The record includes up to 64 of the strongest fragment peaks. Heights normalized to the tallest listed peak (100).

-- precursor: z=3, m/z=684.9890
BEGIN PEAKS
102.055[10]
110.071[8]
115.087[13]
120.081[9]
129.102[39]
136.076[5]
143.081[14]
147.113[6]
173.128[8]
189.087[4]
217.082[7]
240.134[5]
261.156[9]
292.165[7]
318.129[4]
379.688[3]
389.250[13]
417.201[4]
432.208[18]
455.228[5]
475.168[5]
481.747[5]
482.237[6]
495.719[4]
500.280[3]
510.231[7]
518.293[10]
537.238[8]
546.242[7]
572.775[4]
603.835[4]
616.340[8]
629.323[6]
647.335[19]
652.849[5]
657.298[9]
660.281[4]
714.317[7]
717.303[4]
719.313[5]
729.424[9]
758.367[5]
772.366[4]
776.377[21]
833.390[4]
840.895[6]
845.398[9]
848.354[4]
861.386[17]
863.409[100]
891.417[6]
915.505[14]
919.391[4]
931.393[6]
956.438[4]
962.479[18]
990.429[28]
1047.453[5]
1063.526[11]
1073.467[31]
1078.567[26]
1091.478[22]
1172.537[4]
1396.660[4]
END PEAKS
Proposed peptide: AAETHFGFETVSEEEKGGK
Reliability: firm
Chemical formula: C89H133N23O33; Precursor error: +0.8 ppm; Intensity explained: 80%; Cleavages seen: 16 of 18; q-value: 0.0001; Species: Homo sapiens; Neutral mass: 2051.945 Da; Order taken from the database: none
Assignments:
- y8, 863.409
- y1-H2O, 129.102
- b10-H2O, 1073.467
- b9, 990.429
- b10, 1091.478
- y7, 776.377
- y6, 647.335
- y8++, 432.208
- y9, 962.479
- b8, 861.386
- b2, 143.081
- a2, 115.087
- y4, 389.250
- y10, 1063.526
- y5, 518.293
- immonium E, 102.055
- b6, 657.298
- y3, 261.156
- immonium F, 120.081
- y8-H2O, 845.398
- b10-H2O++, 537.238
- immonium H, 110.071
- b10++, 546.242
- b5, 510.231
- int. SE, 217.082
- b7, 714.317
- y6-H2O, 629.323
- y15++, 840.895
- y16++, 891.417
- y1, 147.113
- a5, 482.237
- y9++, 481.747
- y7-H2O, 758.367
- int. SEEE, 475.168
- y14++, 772.366
- b9++, 495.719
- a8, 833.390
- y13, 1396.660
- int. SE-CO, 189.087
- int. ETVS, 417.201
- b11-H2O, 1172.537
- y7-H2O++, 379.688
- y5-H2O, 500.280

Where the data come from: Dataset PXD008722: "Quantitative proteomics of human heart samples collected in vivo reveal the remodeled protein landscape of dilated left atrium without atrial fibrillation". The analysed material came from Homo sapiens. Recorded for this sample: material: right atrium biopsy; clinical group: mitral valve regurgitation; fraction: 6. Digest: trypsin. The instrument in this experiment was Q Exactive; ions were fragmented by HCD.